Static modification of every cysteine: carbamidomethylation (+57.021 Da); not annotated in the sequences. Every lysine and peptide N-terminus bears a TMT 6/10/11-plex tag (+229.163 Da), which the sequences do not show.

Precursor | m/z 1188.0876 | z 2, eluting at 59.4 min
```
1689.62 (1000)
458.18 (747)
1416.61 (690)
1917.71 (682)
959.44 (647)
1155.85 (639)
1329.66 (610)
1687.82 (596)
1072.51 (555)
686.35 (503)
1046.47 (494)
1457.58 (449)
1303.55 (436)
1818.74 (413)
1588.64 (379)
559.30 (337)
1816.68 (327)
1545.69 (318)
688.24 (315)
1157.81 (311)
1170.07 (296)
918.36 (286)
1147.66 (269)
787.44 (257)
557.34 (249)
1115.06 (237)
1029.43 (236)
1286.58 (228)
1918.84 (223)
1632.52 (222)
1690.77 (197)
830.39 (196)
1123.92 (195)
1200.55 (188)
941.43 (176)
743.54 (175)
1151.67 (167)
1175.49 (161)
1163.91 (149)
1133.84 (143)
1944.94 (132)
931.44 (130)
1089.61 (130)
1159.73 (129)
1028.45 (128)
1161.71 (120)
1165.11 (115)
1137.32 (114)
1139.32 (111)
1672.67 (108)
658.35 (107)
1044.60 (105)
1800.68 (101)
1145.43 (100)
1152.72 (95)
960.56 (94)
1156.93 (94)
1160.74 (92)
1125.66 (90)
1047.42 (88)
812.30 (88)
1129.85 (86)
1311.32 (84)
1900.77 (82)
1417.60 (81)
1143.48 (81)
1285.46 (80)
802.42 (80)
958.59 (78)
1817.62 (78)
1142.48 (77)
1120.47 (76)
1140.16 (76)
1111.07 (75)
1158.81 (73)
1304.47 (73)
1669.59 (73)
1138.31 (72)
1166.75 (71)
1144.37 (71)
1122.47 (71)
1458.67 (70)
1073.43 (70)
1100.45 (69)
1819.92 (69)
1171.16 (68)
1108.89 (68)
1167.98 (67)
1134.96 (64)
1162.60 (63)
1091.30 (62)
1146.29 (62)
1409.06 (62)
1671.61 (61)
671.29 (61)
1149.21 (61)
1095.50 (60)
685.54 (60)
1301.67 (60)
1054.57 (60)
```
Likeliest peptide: LDVEGSELQEQMVEQQQR
How sure: 99%
Modified residues: only the fixed ones
Error: -1.3 ppm
Bond coverage: 13 of 17
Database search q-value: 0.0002
Neutral mass: 2374.161 Da
Peak identities: {"559.30": "y(4)", "688.24": "y(5)", "787.44": "y(6)", "918.36": "y(7)", "1046.47": "y(8)", "1175.49": "y(9)", "1303.55": "y(10)", "1416.61": "y(11)", "1545.69": "y(12)", "1689.62": "y(14)", "1818.74": "y(15)", "1917.71": "y(16)", "458.18": "b(2)", "557.34": "b(3)", "686.35": "b(4)", "830.39": "b(6)", "959.44": "b(7)", "1072.51": "b(8)", "1200.55": "b(9)", "1329.66": "b(10)", "1457.58": "b(11)", "1588.64": "b(12)", "1687.82": "b(13)", "1816.68": "b(14)", "1944.94": "b(15)", "671.29": "y(5)-NH3", "1028.45": "y(8)-H2O", "1029.43": "y(8)-NH3", "1285.46": "y(10)-H2O", "1286.58": "y(10)-NH3", "1671.61": "y(14)-H2O", "1672.67": "y(14)-NH3", "1800.68": "y(15)-H2O", "1900.77": "y(16)-NH3", "812.30": "b(6)-H2O", "941.43": "b(7)-H2O", "1054.57": "b(8)-H2O", "658.35": "a(4)", "802.42": "a(6)", "931.44": "a(7)", "1044.60": "a(8)", "1301.67": "a(10)", "960.56": "b(7) 13C", "1047.42": "y(8) 13C", "1073.43": "b(8) 13C", "1304.47": "y(10) 13C", "1417.60": "y(11) 13C", "1458.67": "b(11) 13C", "1690.77": "y(14) 13C", "1817.62": "b(14) 13C", "1819.92": "y(15) 13C", "1918.84": "y(16) 13C"}

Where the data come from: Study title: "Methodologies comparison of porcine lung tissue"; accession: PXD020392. Taxonomy: Sus scrofa domesticus. Peptides were generated by digestion with trypsin. Spectra from Orbitrap Fusion Lumos, fragmentation method CID. The fragment scans are low resolution (about ±0.5 m/z).